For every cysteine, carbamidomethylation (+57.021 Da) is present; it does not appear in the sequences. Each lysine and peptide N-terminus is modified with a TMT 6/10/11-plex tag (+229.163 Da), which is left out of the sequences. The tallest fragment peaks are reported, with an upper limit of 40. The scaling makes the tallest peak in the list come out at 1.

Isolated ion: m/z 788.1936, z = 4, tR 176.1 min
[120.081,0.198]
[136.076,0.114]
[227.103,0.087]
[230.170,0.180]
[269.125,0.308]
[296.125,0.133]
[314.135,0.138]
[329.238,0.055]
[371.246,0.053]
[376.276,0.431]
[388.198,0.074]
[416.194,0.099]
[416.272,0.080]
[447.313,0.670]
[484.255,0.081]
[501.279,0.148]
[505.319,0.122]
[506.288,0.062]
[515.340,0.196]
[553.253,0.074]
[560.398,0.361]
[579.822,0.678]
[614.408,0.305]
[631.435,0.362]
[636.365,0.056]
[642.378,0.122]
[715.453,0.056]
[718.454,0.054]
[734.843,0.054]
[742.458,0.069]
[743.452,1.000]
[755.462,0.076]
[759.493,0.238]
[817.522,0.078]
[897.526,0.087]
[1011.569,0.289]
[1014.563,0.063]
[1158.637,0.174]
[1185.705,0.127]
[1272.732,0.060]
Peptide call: VSVVEPGNFIAATSLYSPESIQAIAK (0.99)
Mods: only the fixed ones
Matched intensity: 76%
Protein match: D-beta-hydroxybutyrate dehydrogenase, mitochondrial (BDH1, Q02338)
Position in protein: 233-258
Observed mass: 3148.745 Da
Order taken from the database: P6-G7, I10-Y16, P18-I21
Explained peaks:
- 376.276: y1
- 447.313: y2
- 560.398: y3
- 631.435: y4
- 759.493: y5
- 1185.705: y9
- 1272.732: y10
- 329.238: b1
- 416.272: b2
- 515.340: b3
- 614.408: b4
- 743.452: b5
- 897.526: b7
- 1011.569: b8
- 1158.637: b9
- 715.453: a5
- 227.103: internal EP
- 269.125: internal PGN
- 296.125: internal SPE-H2O
- 314.135: internal SPE
- 416.194: internal PGNF
- 120.081: immonium F
- 136.076: immonium Y
- 230.170: whole tag

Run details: Taxonomy: Homo sapiens. Sample conditions: material: lung tissue; clinical group: never-smoker lung adenocarcinoma without EGFR or ALK alteration; extract: tryptic peptides, high-pH reversed-phase fraction, global proteome; fraction: 13. The sample was digested using trypsin. Setup: Q Exactive, HCD.